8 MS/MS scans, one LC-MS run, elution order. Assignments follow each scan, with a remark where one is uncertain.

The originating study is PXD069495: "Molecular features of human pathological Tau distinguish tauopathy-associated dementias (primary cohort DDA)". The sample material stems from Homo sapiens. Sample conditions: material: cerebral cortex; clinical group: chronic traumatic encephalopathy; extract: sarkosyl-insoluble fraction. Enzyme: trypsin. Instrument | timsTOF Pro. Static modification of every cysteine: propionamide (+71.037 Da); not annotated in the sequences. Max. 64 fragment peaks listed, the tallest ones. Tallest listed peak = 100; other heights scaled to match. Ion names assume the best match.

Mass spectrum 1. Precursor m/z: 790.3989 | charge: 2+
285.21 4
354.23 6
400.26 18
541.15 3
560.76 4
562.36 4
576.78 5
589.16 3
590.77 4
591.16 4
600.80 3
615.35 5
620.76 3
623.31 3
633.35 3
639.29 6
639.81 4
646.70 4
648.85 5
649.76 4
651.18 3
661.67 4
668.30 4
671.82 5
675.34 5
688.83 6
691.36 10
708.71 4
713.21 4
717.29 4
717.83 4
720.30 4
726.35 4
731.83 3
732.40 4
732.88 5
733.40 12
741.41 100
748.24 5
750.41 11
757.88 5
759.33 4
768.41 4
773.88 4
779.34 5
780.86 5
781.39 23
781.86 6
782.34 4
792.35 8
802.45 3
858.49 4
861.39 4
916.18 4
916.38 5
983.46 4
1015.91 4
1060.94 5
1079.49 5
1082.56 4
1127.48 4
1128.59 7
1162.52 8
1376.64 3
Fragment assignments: 400.26: y4, 615.35: y6, 1128.59: y11, 726.35: y13 2+, 285.21: b2, 779.34: b6, 1079.49: b9, 590.77: b10 2+, 639.29: b11 2+, 1376.64: b12, 688.83: b12 2+, 717.83: y13-NH3 2+, 354.23: b3-H3PO4, 768.41: b7-H3PO4, 1082.56: b10-H3PO4, 1162.52: b10-H2O, 741.41: precursor-H3PO4 2+, 781.39: precursor-H2O 2+
First choice: KRS[Phospho]PTESVNTPVGK
Reliability: 98%

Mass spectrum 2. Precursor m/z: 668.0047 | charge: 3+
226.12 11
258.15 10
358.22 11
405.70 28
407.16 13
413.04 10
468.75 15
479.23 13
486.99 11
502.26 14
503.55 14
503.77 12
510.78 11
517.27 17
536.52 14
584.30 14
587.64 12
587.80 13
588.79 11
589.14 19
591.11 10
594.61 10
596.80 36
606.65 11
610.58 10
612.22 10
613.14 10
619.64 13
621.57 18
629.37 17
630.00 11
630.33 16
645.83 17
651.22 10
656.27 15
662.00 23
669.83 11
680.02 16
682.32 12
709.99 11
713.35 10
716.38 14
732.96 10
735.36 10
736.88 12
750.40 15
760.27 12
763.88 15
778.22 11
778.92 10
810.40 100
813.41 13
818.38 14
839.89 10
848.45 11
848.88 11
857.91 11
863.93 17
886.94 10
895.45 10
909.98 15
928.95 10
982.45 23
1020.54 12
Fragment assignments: 502.26: y4, 713.35: y6, 810.40: y7, 405.70: y7 2+, 1020.54: y9, 510.78: y9 2+, 982.45: b10, 596.80: b12 2+, 863.93: b17 2+, 763.88: y14-H2O 2+, 587.80: b12-H2O 2+, 662.00: precursor-H2O 3+
First choice: DAGTLN[Deamidated]HGSKPLPPNPEEK
Reliability: 60%

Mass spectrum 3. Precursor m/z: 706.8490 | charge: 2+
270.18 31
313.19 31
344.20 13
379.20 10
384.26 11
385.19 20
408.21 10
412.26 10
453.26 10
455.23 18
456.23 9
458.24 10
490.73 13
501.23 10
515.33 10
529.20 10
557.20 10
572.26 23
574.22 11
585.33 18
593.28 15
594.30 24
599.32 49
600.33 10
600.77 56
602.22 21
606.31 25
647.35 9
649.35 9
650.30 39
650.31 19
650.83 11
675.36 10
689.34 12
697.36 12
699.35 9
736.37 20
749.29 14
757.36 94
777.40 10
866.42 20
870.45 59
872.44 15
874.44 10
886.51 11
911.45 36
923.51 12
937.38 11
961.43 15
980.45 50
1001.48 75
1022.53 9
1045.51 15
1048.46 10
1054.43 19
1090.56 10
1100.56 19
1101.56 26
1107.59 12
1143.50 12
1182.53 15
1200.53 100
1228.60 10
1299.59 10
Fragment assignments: 599.32: y5, 736.37: y6, 980.45: y8, 490.73: y8 2+, 1143.50: y9, 572.26: y9 2+, 1200.53: y10, 600.77: y10 2+, 1299.59: y11, 650.30: y11 2+, 270.18: b3, 961.43: b8, 1048.46: b9, 1182.53: y10-H2O, 529.20: int(DEHF)
First choice: LVGYDEHFSFAK
Reliability: 99%

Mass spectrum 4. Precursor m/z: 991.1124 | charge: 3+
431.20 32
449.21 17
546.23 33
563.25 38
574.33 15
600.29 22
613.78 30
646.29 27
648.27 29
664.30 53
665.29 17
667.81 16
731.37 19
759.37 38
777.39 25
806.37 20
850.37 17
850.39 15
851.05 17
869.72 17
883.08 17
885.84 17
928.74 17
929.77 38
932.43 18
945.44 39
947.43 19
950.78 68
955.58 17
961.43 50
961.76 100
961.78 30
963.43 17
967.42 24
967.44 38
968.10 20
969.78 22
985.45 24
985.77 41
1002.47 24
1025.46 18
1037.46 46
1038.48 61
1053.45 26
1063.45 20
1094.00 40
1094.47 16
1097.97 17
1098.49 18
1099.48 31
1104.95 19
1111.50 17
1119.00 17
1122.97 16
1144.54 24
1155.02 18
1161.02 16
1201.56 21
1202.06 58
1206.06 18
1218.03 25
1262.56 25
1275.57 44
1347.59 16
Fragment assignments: 1025.46: y8, 967.42: y16 2+, 1097.97: y18 2+, 449.21: b4, 563.25: b5, 664.30: b6, 777.39: b7, 1038.48: b9, 1094.00: b19 2+, 1262.56: b22 2+, 431.20: b4-H2O, 546.23: b5-NH3, 646.29: b6-H2O, 759.37: b7-H2O, 1218.03: b21-H2O 2+, 969.78: precursor-CH4SO 3+, 985.45: precursor-NH3 3+
First choice: STLM[Oxidation]NTLFNTTFETEEASH[Oxidation]HEACVR
Reliability: 20%
Runners-up: STLM[Oxidation]NTLFNTTFETEEASHH[Oxidation]EACVR - 20%
The fragments leave the site open.

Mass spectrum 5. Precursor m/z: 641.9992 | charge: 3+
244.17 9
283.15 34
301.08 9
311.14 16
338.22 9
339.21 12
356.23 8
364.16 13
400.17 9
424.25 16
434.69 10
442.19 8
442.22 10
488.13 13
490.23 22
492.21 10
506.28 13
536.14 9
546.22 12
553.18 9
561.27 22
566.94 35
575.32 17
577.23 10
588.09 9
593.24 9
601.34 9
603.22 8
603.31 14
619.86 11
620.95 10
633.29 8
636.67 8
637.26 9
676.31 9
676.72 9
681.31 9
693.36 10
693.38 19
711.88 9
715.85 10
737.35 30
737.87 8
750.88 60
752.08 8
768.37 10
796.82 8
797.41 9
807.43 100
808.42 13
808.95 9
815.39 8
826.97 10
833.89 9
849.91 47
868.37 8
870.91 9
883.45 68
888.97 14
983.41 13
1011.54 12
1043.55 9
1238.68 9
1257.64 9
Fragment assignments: 244.17: y2, 883.45: y9, 442.22: y9 2+, 1011.54: y10, 506.28: y10 2+, 1238.68: y13, 693.38: y14 2+, 750.88: y15 2+, 807.43: y16 2+, 888.97: y17 2+, 311.14: b2, 424.25: y4-H2O, 283.15: a2
First choice: FYIDFGGLKPAGSEPTPK
Reliability: 90%

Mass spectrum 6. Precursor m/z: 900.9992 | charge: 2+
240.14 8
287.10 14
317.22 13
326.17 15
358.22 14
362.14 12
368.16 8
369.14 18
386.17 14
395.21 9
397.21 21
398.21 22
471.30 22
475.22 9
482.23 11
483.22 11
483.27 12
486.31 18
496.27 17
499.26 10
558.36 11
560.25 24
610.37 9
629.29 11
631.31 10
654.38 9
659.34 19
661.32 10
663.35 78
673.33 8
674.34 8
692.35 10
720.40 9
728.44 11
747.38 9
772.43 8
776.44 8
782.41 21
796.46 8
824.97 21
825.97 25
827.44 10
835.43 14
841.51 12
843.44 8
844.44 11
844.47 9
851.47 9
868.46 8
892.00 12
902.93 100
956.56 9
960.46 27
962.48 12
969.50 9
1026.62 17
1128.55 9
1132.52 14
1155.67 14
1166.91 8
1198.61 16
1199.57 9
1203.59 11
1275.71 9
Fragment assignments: 317.22: y3, 558.36: y5, 1026.62: y9, 1155.67: y10, 287.10: b3, 386.17: b4, 499.26: b5, 368.16: b4-H2O, 369.14: b4-NH3, 629.29: b6-NH3, 892.00: precursor-H2O 2+
First choice: NN[Deamidated]GVLFENQLLQIGLK
Reliability: 85%

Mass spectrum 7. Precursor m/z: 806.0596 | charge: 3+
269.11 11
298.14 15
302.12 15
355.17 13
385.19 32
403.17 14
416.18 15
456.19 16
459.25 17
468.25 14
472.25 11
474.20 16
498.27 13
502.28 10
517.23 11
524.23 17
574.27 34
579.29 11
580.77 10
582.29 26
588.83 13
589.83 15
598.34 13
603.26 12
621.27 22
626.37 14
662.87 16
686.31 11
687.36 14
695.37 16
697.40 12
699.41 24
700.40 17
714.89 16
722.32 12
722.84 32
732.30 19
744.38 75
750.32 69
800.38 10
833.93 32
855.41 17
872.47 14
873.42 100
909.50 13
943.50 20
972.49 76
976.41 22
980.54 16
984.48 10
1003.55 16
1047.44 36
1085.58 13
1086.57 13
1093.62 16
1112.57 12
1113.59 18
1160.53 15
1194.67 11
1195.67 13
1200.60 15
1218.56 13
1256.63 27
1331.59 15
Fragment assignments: 459.25: y3, 574.27: y4, 687.36: y5, 744.38: y6, 873.42: y7, 972.49: y8, 1085.58: y9, 1256.63: y11, 833.93: y15 2+, 302.12: b3, 474.20: b5, 621.27: b6, 750.32: b7, 976.41: b9, 1047.44: b10, 1160.53: b11, 1331.59: b13, 855.41: y7-H2O, 456.19: b5-H2O, 603.26: b6-H2O, 732.30: b7-H2O, 722.32: a7, 800.38: precursor-NH3 3+, 298.14: int(PEA), 582.29: int(PEALGN)
First choice: P[Oxidation]GMTAFEPEALGNLVEGLDFHR
Reliability: 60%
Runners-up: PGM[Oxidation]TAFEPEALGNLVEGLDFHR - 35%
The fragments leave the site open.

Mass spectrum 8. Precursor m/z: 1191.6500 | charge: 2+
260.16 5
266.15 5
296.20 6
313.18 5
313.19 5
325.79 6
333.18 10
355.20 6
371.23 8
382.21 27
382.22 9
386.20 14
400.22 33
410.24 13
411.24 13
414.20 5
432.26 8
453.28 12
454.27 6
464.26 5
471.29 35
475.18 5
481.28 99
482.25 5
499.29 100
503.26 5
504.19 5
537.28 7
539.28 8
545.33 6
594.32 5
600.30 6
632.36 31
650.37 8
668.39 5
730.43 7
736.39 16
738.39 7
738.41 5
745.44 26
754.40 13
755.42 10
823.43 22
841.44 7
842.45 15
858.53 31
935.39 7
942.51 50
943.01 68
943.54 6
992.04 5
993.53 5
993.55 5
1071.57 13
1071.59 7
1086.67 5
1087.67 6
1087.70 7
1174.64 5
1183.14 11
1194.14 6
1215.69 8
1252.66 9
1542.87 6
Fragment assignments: 333.18: y3, 545.33: y5, 632.36: y6, 745.44: y7, 858.53: y8, 942.51: y18 2+, 992.04: y19 2+, 313.18: b3, 400.22: b4, 499.29: b5, 754.40: b8, 841.44: b9, 382.21: b4-H2O, 481.28: b5-H2O, 482.25: b5-NH3, 736.39: b8-H2O, 823.43: b9-H2O, 471.29: a5, 1183.14: precursor-NH3 2+, 355.20: int(ASVP), 386.20: int(QASV), 539.28: int(PASSPV), 943.01: y18 2+ isotope
First choice: IQASVPASSPVMEQVLLSLVEGK
Reliability: 90%